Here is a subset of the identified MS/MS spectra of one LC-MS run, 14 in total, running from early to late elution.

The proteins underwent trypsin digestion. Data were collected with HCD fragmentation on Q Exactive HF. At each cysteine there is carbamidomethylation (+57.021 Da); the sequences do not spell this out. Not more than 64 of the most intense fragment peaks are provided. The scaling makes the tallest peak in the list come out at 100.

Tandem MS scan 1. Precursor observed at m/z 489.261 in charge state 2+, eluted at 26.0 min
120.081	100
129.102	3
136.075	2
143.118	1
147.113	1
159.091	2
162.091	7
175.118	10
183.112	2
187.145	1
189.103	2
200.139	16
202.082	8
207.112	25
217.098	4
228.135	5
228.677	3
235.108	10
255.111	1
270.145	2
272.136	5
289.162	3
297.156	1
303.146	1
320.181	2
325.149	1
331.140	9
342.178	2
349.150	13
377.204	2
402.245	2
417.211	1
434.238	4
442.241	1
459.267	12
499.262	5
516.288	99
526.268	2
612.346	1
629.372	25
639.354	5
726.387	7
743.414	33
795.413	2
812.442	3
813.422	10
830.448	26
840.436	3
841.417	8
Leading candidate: FSNIGGLNR
Confidence: 0.99
Intensity explained: 88%
Observed mass: 976.507 Da
Matched peaks: F immonium = 120.081, y5+ = 516.288, y7+ = 743.414, y8+ = 830.448, a2+ = 207.112, y6+ = 629.372, int(NI-CO) = 200.139, b3+ = 349.150, y4+ = 459.267, b2+ = 235.108, y8-NH3+ = 813.422, y1+ = 175.118, b3-H2O+ = 331.140, int(SN) = 202.082, y7-NH3+ = 726.387, y2-NH3+ = 272.136, y5-NH3+ = 499.262, int(NI) = 228.135, b2-H2O+ = 217.098, y8-H2O+ = 812.442, y2+ = 289.162, y3+ = 402.245, int(NIGG) = 342.178, y6-NH3+ = 612.346, y4-NH3+ = 442.241

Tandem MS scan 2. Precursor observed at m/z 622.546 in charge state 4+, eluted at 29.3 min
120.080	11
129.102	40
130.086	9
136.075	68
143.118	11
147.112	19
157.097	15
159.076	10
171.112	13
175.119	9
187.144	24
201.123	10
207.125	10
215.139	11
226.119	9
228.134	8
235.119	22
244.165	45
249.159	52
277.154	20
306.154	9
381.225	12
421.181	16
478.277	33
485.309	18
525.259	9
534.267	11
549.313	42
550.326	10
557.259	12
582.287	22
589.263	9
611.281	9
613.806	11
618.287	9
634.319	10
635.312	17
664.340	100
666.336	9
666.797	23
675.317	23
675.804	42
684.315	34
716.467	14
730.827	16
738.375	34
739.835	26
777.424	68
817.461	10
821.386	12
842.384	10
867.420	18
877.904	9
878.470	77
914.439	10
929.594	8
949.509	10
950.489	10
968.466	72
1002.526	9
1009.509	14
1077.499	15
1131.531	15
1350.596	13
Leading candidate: VGTM[+15.9949]TTVHAYTGDQMTLDAPHPK
Confidence: 0.99
Intensity explained: 59%
Observed mass: 2486.155 Da
Matched peaks: y6+ = 664.340, y8+ = 878.470, y7+ = 777.424, Y immonium = 136.075, y2+ = 244.165, b13++ = 675.804, y5+ = 549.313, a2+ = 129.102, y4+ = 478.277, b14++ = 739.835, int(TL-CO) = 187.144, b13-H2O++ = 666.797, int(PH) = 235.119, y1+ = 147.112, int(DAPH) = 421.181, b14-H2O++ = 730.827, b10+ = 1077.499, b2+ = 157.097, y9+ = 1009.509, b13+ = 1350.596, y3+ = 381.225, int(TL) = 215.139, int(GT) = 159.076, b9+ = 914.439, int(PH-CO) = 207.125, int(TV) = 201.123, int(APH) = 306.154, y1-NH3+ = 130.086, b6-H2O+ = 589.263, b12++ = 618.287

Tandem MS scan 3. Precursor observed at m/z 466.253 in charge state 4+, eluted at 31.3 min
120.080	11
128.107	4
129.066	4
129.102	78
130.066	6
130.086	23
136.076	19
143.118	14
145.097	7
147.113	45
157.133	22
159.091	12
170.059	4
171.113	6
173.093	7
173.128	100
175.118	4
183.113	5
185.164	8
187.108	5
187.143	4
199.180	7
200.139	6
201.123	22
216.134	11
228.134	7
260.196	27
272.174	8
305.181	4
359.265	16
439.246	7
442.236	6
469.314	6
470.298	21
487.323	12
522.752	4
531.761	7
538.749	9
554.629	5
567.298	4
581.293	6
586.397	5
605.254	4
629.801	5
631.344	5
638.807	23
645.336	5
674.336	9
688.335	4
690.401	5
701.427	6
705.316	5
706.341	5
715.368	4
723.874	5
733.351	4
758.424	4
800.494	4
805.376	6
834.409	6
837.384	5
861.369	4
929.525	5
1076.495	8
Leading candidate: SLSKEEMKEVDVQVLK
Confidence: 0.99
Intensity explained: 66%
Observed mass: 1860.983 Da
Matched peaks: a2+ = 173.128, y1-H2O+ = 129.102, y1+ = 147.113, y2+ = 260.196, y1-NH3+ = 130.086, b11++ = 638.807, b2+ = 201.123, y4-NH3+ = 470.298, y3+ = 359.265, y4+ = 487.323, int(SK) = 216.134, b6+ = 674.336, int(VQ) = 228.134, b9++ = 531.761, int(VQ-CO) = 200.139, y6+ = 701.427, b7+ = 805.376, b10++ = 581.293, y4-H2O+ = 469.314, b2-H2O+ = 183.113, y12++ = 723.874, y14+++ = 554.629, y5+ = 586.397, b11-H2O++ = 629.801, y8+ = 929.525, y7+ = 800.494, b12++ = 688.335, y12-NH3++ = 715.368, b9-H2O++ = 522.752

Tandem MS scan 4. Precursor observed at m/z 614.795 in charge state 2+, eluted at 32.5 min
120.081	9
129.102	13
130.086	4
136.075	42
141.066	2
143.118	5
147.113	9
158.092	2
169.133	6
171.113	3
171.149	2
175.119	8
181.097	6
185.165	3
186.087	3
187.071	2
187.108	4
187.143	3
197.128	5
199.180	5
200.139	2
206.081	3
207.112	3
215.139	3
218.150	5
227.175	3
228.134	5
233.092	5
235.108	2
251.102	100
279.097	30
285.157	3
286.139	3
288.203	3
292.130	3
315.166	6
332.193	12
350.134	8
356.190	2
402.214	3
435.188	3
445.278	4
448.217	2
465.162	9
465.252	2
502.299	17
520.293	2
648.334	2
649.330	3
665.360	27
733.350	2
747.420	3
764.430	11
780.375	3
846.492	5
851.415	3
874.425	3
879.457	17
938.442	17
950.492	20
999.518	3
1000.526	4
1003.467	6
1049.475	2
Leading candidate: DYADVYGLNAK
Confidence: 0.99
Intensity explained: 74%
Observed mass: 1227.575 Da
Matched peaks: a2+ = 251.102, Y immonium = 136.075, b2+ = 279.097, y6+ = 665.360, y9+ = 950.492, y5+ = 502.299, y8+ = 879.457, y1-H2O+ = 129.102, y3+ = 332.193, y7+ = 764.430, y1+ = 147.113, b4+ = 465.162, b3+ = 350.134, y3-NH3+ = 315.166, y2+ = 218.150, int(LN) = 228.134, int(GL-CO) = 143.118, y4+ = 445.278, y1-NH3+ = 130.086, int(NA) = 186.087, int(YA-CO) = 207.112, int(DVYG) = 435.188, int(GL) = 171.113, int(GLN) = 285.157, int(ADV) = 286.139, y2-H2O+ = 200.139, int(YGLN) = 448.217, int(AD) = 187.071, int(YA) = 235.108, y6-NH3+ = 648.334, int(NA-CO) = 158.092, int(GLNA) = 356.190

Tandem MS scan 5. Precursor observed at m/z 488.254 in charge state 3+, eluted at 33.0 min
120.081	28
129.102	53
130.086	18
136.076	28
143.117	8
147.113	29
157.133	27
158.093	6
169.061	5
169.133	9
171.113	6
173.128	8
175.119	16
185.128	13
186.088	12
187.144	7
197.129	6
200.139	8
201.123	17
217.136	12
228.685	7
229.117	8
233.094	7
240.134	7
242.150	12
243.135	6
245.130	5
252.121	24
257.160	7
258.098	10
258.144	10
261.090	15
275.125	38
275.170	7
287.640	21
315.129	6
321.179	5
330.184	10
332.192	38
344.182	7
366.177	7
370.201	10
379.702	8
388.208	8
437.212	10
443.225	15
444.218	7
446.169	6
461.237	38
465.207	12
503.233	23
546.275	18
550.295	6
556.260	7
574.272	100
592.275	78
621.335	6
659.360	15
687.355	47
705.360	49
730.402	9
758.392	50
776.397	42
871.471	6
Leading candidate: HHIDALALMEGQK
Confidence: 0.99
Intensity explained: 81%
Observed mass: 1461.740 Da
Matched peaks: b5+ = 574.272, y5+ = 592.275, y1-H2O+ = 129.102, b7+ = 758.392, y6+ = 705.360, b6+ = 687.355, y7+ = 776.397, b2+ = 275.125, y3+ = 332.192, y4+ = 461.237, y1+ = 147.113, int(AL-CO) = 157.133, b4++ = 252.121, b4+ = 503.233, b5++ = 287.640, a5+ = 546.275, y1-NH3+ = 130.086, int(ID-CO) = 201.123, a6+ = 659.360, int(ME) = 261.090, y4-H2O+ = 443.225, int(AL) = 185.128, int(GQ) = 186.088, int(LM-CO) = 217.136, int(HIDA) = 437.212, y2-NH3+ = 258.144, b3-H2O+ = 370.201, a7+ = 730.402, b3+ = 388.208, b7++ = 379.702, int(ID) = 229.117, b5-H2O+ = 556.260, y2+ = 275.170, b6++ = 344.182, y2-H2O+ = 257.160, int(HID) = 366.177, int(ME-CO) = 233.094, int(EGQ) = 315.129, int(GQ-CO) = 158.093, b8+ = 871.471, int(MEGQ) = 446.169, int(LM) = 245.130

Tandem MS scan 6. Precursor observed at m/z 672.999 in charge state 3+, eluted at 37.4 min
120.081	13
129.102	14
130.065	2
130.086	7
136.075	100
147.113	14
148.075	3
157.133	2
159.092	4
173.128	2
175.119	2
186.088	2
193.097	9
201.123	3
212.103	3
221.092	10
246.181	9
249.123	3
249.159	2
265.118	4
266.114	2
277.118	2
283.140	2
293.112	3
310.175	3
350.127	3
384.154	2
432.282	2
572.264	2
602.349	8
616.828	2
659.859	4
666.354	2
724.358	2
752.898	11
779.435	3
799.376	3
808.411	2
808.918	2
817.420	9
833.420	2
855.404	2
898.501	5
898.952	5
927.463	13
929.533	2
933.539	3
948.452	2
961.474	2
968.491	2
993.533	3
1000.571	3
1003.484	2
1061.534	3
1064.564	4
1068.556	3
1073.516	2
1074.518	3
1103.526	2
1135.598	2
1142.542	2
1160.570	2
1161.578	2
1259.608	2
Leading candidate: YGYEWDNRPLYQSVVK
Confidence: 0.99
Intensity explained: 69%
Observed mass: 2015.975 Da
Matched peaks: Y immonium = 136.075, y1+ = 147.113, y1-H2O+ = 129.102, y15++ = 927.463, y12++ = 752.898, b2+ = 221.092, a2+ = 193.097, y13++ = 817.420, y2+ = 246.181, y10++ = 602.349, y1-NH3+ = 130.086, y14++ = 898.952, W immonium = 159.092, int(YE-CO) = 265.118, y11++ = 659.859, int(YE) = 293.112, y8+ = 933.539, y4+ = 432.282, b3+ = 384.154, y13-H2O++ isotope = 808.918, y3++ = 173.128, y13-H2O++ = 808.411

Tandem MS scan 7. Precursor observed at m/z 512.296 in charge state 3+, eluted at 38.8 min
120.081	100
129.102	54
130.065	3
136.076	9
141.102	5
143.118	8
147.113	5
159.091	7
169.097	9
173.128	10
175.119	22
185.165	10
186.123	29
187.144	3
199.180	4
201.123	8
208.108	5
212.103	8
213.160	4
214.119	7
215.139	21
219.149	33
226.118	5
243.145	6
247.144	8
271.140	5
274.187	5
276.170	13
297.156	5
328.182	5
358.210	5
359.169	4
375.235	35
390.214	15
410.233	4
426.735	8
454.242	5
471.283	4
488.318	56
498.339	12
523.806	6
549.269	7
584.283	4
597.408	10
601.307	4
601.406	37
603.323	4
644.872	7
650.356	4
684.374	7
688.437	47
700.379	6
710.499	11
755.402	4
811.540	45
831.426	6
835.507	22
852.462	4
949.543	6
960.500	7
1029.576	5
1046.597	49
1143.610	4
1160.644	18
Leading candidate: VFKNPNFSLLTVR
Confidence: 0.99
Intensity explained: 64%
Observed mass: 1533.866 Da
Matched peaks: F immonium = 120.081, y4+ = 488.318, y9+ = 1046.597, y6+ = 688.437, y5+ = 601.406, b3+ = 375.235, a2+ = 219.149, y1+ = 175.119, y7+ = 835.507, int(LT) = 215.139, b10+ = 1160.644, int(FKN) = 390.214, int(FK) = 276.170, int(SL-CO) = 173.128, int(NP) = 212.103, b2+ = 247.144, int(SL) = 201.123, y11++ = 644.872, y8+ = 949.543, b6+ = 700.379, int(KN) = 243.145, y9++ = 523.806, y2+ = 274.187, y9-NH3+ = 1029.576, int(KNPN) = 454.242, b3-NH3+ = 358.210, b10-NH3+ = 1143.610, int(PNF) = 359.169, int(LT-CO) = 187.144

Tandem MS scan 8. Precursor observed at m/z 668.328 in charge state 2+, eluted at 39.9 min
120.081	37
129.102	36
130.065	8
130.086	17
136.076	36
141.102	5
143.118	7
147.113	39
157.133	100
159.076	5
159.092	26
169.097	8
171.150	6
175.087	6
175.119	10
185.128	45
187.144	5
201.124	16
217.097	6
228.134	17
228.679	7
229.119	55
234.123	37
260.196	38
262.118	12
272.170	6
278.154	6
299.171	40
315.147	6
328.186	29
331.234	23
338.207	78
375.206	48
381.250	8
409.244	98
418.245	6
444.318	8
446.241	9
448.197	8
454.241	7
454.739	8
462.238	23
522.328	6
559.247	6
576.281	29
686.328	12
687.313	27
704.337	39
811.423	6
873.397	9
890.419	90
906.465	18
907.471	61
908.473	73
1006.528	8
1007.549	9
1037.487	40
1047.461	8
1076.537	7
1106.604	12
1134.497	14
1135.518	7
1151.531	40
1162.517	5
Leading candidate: ALNFWQNSPMK
Confidence: 0.99
Intensity explained: 53%
Observed mass: 1334.641 Da
Matched peaks: a2+ = 157.133, y7+ = 890.419, y3+ = 375.206, b2+ = 185.128, y9+ = 1151.531, y8+ = 1037.487, b3+ = 299.171, y1+ = 147.113, y6+ = 704.337, int(NF-CO) = 234.123, F immonium = 120.081, y1-H2O+ = 129.102, y5+ = 576.281, y6-NH3+ = 687.313, W immonium = 159.092, y4+ = 462.238, int(LN) = 228.134, y1-NH3+ = 130.086, y9-NH3+ = 1134.497, y6-H2O+ = 686.328, int(NF) = 262.118, y7-NH3+ = 873.397, b4+ = 446.241, int(NFW) = 448.197, a4+ = 418.245, y2+ = 278.154, int(WQ) = 315.147

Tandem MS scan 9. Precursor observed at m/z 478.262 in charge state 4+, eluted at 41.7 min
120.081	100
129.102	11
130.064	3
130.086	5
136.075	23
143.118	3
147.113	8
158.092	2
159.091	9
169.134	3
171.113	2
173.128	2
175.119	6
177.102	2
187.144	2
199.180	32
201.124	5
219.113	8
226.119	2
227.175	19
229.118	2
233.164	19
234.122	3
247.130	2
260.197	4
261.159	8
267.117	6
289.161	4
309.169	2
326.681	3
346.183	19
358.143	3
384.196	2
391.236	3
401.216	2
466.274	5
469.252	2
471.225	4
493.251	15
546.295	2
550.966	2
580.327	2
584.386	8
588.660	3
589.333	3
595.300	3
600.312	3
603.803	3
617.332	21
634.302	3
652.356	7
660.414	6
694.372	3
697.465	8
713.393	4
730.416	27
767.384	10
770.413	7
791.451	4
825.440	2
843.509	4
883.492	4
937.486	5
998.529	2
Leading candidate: FLNDRLTLGLDWYRK
Confidence: 0.90
Intensity explained: 46%
Observed mass: 1909.019 Da
Matched peaks: F immonium = 120.081, Y immonium = 136.075, a2+ = 233.164, y1-H2O+ = 129.102, y5+ = 767.384, W immonium = 159.091, y1+ = 147.113, b2+ = 261.159, y4+ = 652.356, int(LD-CO) = 201.124, y7+ = 937.486, y1-NH3+ = 130.086, y3+ = 466.274, y4++ = 326.681, int(LG-CO) = 143.118, y13++ = 825.440, int(LD) = 229.118, y7++ = 469.252, y5++ = 384.196, int(LG) = 171.113

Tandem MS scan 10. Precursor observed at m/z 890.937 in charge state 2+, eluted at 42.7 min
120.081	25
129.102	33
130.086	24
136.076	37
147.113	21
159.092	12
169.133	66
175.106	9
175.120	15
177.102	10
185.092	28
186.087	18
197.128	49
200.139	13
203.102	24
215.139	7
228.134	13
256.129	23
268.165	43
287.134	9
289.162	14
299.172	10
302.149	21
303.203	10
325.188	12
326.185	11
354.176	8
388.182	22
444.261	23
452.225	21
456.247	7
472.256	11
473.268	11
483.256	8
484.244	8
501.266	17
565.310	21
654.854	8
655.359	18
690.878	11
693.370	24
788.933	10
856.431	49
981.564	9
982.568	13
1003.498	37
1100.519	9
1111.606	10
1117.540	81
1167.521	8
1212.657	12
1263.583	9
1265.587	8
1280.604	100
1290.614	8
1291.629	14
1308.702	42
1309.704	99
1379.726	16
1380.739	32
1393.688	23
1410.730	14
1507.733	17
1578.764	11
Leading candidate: TTANLYNFYQLYNR
Confidence: 0.99
Intensity explained: 49%
Observed mass: 1779.859 Da
Matched peaks: y9+ = 1280.604, y8+ = 1117.540, y6+ = 856.431, y7+ = 1003.498, Y immonium = 136.076, b2-H2O+ = 185.092, F immonium = 120.081, y5+ = 693.370, b2+ = 203.102, y10+ = 1393.688, b3-H2O+ = 256.129, b4+ = 388.182, y3+ = 452.225, y4+ = 565.310, int(AN) = 186.087, y11+ = 1507.733, b5+ = 501.266, y1+ = 175.120, y2+ = 289.162, int(NL-CO) = 200.139, int(NL) = 228.134, y12+ = 1578.764, int(ANL) = 299.172, a2+ = 175.106, y9-NH3+ = 1263.583, y8-NH3+ = 1100.519, int(TAN) = 287.134, b5-NH3+ = 484.244, b5-H2O+ = 483.256

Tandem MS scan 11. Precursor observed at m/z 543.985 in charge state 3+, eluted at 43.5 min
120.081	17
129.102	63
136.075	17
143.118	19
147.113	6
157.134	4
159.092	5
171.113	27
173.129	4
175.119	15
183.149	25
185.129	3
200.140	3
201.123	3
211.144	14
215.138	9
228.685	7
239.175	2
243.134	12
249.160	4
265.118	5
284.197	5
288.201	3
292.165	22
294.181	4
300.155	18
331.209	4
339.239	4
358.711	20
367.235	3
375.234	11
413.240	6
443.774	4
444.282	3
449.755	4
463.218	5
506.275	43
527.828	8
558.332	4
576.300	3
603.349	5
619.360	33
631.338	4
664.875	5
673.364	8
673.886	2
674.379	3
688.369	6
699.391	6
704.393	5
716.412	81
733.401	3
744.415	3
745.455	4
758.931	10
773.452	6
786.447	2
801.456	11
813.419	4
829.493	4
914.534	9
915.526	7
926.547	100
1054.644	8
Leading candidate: LGLEYKPIPLMSLR
Confidence: 0.99
Intensity explained: 75%
Observed mass: 1628.933 Da
Matched peaks: y8+ = 926.547, y6+ = 716.412, y4+ = 506.275, y5+ = 619.360, b2+ = 171.113, int(PI-CO) = 183.149, int(YK) = 292.165, y6++ = 358.711, a2+ = 143.118, int(GLE) = 300.155, Y immonium = 136.075, y1+ = 175.119, int(PI) = 211.144, int(LE) = 243.134, b7+ = 801.456, y3+ = 375.234, y13++ = 758.931, int(LE-CO) = 215.138, b8+ = 914.534, y9++ = 527.828, y9+ = 1054.644, a7+ = 773.452, b4+ = 413.240, y6-NH3+ = 699.391, b3+ = 284.197, int(GLEY) = 463.218, b6+ = 704.393, y11-H2O++ = 664.875, int(KPI) = 339.239, y7+ = 829.493, int(SL-CO) = 173.129, int(SL) = 201.123, b5+ = 576.300, y2+ = 288.201, y11++ = 673.886

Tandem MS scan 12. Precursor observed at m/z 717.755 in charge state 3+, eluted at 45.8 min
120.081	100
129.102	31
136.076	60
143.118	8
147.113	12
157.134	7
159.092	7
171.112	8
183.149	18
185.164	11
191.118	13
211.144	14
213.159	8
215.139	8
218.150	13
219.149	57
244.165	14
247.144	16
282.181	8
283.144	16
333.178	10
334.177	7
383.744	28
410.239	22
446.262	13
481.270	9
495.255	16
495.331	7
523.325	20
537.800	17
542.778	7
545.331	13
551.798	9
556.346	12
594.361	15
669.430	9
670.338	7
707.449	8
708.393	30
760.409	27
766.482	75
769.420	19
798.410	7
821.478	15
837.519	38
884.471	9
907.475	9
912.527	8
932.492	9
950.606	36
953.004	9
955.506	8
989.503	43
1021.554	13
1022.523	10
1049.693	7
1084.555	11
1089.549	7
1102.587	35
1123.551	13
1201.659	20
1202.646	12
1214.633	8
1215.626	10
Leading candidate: IGDKAQGVYGLVIAPLAQLPK
Confidence: 0.99
Intensity explained: 46%
Observed mass: 2150.243 Da
Matched peaks: y7+ = 766.482, Y immonium = 136.076, b10+ = 989.503, y8+ = 837.519, y9+ = 950.606, b11+ = 1102.587, y1-H2O+ = 129.102, y7++ = 383.744, int(PLAQ) = 410.239, int(PLAQL) = 523.325, b12+ = 1201.659, b8+ = 769.420, b10++ = 495.255, y2+ = 244.165, y1+ = 147.113, y5+ = 556.346, b11++ = 551.798, y6+ = 669.430, int(IAP) = 282.181, b2+ = 171.112, a2+ = 143.118, int(YGL) = 334.177

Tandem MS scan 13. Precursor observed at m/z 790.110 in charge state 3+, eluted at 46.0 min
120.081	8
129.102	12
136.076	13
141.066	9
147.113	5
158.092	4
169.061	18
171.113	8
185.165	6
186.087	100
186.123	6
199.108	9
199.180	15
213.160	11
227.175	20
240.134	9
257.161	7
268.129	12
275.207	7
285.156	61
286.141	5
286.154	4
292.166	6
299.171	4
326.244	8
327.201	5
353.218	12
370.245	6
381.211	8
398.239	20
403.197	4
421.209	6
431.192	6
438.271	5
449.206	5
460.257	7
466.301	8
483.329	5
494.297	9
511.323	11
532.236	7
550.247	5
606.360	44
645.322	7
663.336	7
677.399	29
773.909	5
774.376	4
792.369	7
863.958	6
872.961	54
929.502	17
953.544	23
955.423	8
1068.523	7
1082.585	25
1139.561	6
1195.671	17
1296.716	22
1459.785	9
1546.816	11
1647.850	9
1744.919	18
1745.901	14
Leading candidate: ANVLLLPTSYTLEYLAPAYKK
Confidence: 0.99
Intensity explained: 86%
Observed mass: 2367.308 Da
Matched peaks: b2+ = 186.087, b3+ = 285.156, y15++ = 872.961, y5+ = 606.360, y6+ = 677.399, y9+ = 1082.585, y8+ = 953.544, y11+ = 1296.716, int(LL) = 227.175, b4+ = 398.239, b2-NH3+ = 169.061, y15+ = 1744.919, y10+ = 1195.671, y16++ = 929.502, int(LL-CO) = 199.180, Y immonium = 136.076, int(LAPA) = 353.218, y1-H2O+ = 129.102, b3-NH3+ = 268.129, b5+ = 511.323, y13+ = 1546.816, int(VL) = 213.160, int(PT) = 199.108, int(APA) = 240.134, b5-NH3+ = 494.297, y12+ = 1459.785, y14+ = 1647.850, int(PT-CO) = 171.113, b4-NH3+ = 381.211, int(VLL) = 326.244, a3+ = 257.161, y2+ = 275.207, int(PTSYTL) = 663.336, int(PAYK) = 460.257, int(VL-CO) = 185.165, a4+ = 370.245, y15-H2O++ = 863.958, int(YK) = 292.166, int(PTSYT) = 550.247, y1+ = 147.113, int(NVL) = 327.201, y3+ = 438.271, int(PTS) = 286.141, a5+ = 483.329, y13++ = 773.909, int(APAY) = 403.197, a2+ = 158.092

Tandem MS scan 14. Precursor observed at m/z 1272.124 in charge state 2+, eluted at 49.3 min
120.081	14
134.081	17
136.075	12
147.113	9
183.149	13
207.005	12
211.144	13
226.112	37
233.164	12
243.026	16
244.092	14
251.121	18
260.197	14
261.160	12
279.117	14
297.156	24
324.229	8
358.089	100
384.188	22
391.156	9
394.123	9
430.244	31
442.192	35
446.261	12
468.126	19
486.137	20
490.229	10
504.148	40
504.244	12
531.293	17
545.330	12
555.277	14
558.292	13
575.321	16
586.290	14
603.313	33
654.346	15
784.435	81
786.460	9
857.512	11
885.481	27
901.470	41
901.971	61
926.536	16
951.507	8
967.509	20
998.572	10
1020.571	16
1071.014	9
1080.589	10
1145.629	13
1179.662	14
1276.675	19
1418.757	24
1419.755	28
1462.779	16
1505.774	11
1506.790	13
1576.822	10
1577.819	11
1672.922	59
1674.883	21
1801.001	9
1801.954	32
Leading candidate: MFYDDAGAPISVMFLTPGVTPWK
Confidence: 0.99
Intensity explained: 30%
Observed mass: 2542.233 Da
Matched peaks: y7+ = 784.435, y15+ = 1672.922, y3+ = 430.244, y8+ = 885.481, int(AGAP) = 297.156, y11+ = 1276.675, a2+ = 251.121, y4+ = 531.293, y13+ = 1462.779, F immonium = 120.081, int(DAG) = 244.092, b2+ = 279.117, y10+ = 1145.629, Y immonium = 136.075, y9+ = 998.572, int(YDD) = 394.123, y1+ = 147.113